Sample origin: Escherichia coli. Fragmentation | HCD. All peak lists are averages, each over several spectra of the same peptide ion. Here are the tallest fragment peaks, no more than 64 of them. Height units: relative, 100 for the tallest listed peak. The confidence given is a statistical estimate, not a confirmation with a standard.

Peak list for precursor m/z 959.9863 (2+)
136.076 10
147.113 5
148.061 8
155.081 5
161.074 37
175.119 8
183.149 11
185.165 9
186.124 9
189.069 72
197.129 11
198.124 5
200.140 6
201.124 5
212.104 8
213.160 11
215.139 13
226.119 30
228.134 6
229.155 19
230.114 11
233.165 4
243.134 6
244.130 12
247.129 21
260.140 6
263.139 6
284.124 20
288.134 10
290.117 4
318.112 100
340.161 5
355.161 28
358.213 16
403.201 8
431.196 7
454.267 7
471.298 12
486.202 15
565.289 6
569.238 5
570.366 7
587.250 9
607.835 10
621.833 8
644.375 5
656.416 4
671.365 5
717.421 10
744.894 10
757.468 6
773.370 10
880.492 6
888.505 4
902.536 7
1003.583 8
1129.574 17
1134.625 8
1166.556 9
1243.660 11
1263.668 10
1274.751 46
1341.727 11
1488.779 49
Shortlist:
* GMEIPQEMTGKPLFIVE, probability 99%
Modified residues: none
Calculated monoisotopic mass: 1917.9580 Da
Backbone bonds with an ion: 10 of 16
From protein: 2,3-bisphosphoglycerate-independent phosphoglycerate mutase (gpmI, P37689)
Peaks accounted for: 148.061 (y1); 247.129 (y2); 717.421 (y6); 902.536 (y8); 1003.583 (y9); 1134.625 (y10); 1263.668 (y11); 1488.779 (y13); 744.894 (y13(2+)); 189.069 (b2); 318.112 (b3); 431.196 (b4); 161.074 (a2); 290.117 (a3); 403.201 (a4); 185.165 (int. IV-CO); 186.124 (int. GK); 198.124 (int. PQ-CO); 213.160 (int. IV); 215.139 (int. EI-CO); 226.119 (int. PQ); 243.134 (int. EI); 355.161 (int. PQE); 358.213 (int. PLF); 471.298 (int. PLFI); 486.202 (int. PQEM); 570.366 (int. PLFIV); 587.250 (int. PQEMT)